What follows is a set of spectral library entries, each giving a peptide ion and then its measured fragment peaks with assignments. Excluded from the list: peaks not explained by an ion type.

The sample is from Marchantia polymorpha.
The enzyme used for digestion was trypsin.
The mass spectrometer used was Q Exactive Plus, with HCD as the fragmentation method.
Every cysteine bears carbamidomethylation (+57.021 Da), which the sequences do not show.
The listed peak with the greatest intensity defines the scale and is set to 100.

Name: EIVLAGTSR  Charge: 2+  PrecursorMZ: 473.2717
175.118	23.4 (y1)
215.139	84.3 (a2)
243.133	49.8 (b2)
324.191	21.0 (b3-18)
420.219	65.1 (y4)
491.256	100.0 (y5)
604.340	86.9 (y6)
703.408	69.1 (y7)
How sure: 99%

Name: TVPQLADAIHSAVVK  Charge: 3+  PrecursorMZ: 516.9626
101.071	11.5 (Imm-Q)
110.071	8.5 (Imm-H)
129.102	26.3 (y1-18)
130.086	10.7 (y1-17)
147.113	23.3 (y1)
159.076	10.5 (internal-SA)
173.128	100.0 (y3^2)
198.123	13.2 (internal-PQ-28)
201.123	25.8 (b2)
226.118	44.0 (internal-PQ)
246.181	8.0 (y2)
320.692	13.6 (y6^2)
339.201	11.3 (internal-PQL)
450.257	54.4 (y13^3)
503.322	9.9 (y5)
505.784	8.9 (y10^2)
525.266	7.7 (internal-PQLAD)
562.327	16.4 (y11^2)
617.346	11.1 (y12-18^2)
617.845	13.6 (y12-17^2)
640.376	18.9 (y6)
674.879	18.0 (y13^2)
939.515	9.7 (y9)
1010.566	14.3 (y10)
1123.636	14.5 (y11)
How sure: 99%

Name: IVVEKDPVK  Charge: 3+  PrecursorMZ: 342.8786
102.055	8.7 (Imm-E)
129.102	67.5 (y1-18)
130.086	40.2 (y1-17)
147.113	76.4 (y1)
169.133	24.2 (internal-PV-28)
171.149	63.4 (internal-VV-28)
185.165	100.0 (a2)
197.128	20.2 (internal-PV)
199.144	19.8 (internal-VV)
201.123	31.7 (internal-VE-28)
213.159	23.4 (b2)
229.118	15.4 (internal-VE)
244.129	10.2 (internal-KD)
246.181	12.2 (y2)
312.153	6.3 (internal-DPV)
349.199	11.0 (y6-18^2)
355.162	7.8 (internal-EKD-18)
373.173	14.4 (internal-EKD)
407.737	26.8 (y7^2)
440.252	7.7 (y4-18)
457.272	19.3 (y8^2)
458.261	20.3 (y4)
472.240	36.1 (internal-VEKD)
586.351	38.8 (y5)
715.396	61.2 (y6)
814.464	18.2 (y7)
How sure: 99%

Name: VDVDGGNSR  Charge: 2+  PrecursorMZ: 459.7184
175.119	39.5 (y1)
187.108	50.9 (a2)
215.102	76.8 (b2)
490.236	86.1 (y5)
605.263	100.0 (y6)
704.330	67.8 (y7)
819.357	48.1 (y8)
How sure: 99%

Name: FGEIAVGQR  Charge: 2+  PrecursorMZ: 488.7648
102.055	14.9 (Imm-E)
120.081	100.0 (Imm-F)
143.118	7.6 (internal-AV-28)
171.112	4.4 (internal-AV)
175.119	23.3 (y1)
177.102	16.4 (a2)
187.071	8.0 (internal-GE)
205.097	47.2 (b2)
300.156	6.2 (internal-GEI)
306.145	7.5 (a3)
334.139	48.0 (b3)
343.171	5.6 (y3-17)
360.198	36.4 (y3)
419.227	4.2 (a4)
447.221	4.0 (b4)
459.266	38.3 (y4)
530.304	90.9 (y5)
643.387	44.2 (y6)
772.431	18.7 (y7)
829.451	40.9 (y8)
How sure: 99%

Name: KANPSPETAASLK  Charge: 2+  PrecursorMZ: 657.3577
101.108	15.5 (a1)
129.102	92.0 (y1-18)
130.086	15.9 (y1-17)
147.113	47.5 (y1)
182.128	10.7 (b2-18)
200.139	15.3 (b2)
212.102	13.4 (internal-NP)
260.196	19.0 (y2)
296.171	18.8 (b3-18)
297.155	35.2 (b3-17)
314.182	37.5 (b3)
347.229	18.7 (y3)
408.726	10.3 (y8^2)
418.266	9.2 (y4)
439.718	7.7 (b9-18^2)
489.300	7.6 (y5)
498.265	10.7 (b5)
500.768	15.3 (y10^2)
557.790	15.1 (y11^2)
590.351	12.0 (y6)
648.351	20.2 (precursor-18^2)
648.845	22.0 (precursor-17^2)
816.444	53.2 (y8)
903.478	20.6 (y9)
967.477	10.3 (b10)
1000.529	100.0 (y10)
1036.505	12.9 (b11-18)
1054.517	16.9 (b11)
1114.572	27.0 (y11)
1167.594	12.4 (b12)
1185.608	27.0 (y12)
How sure: 99%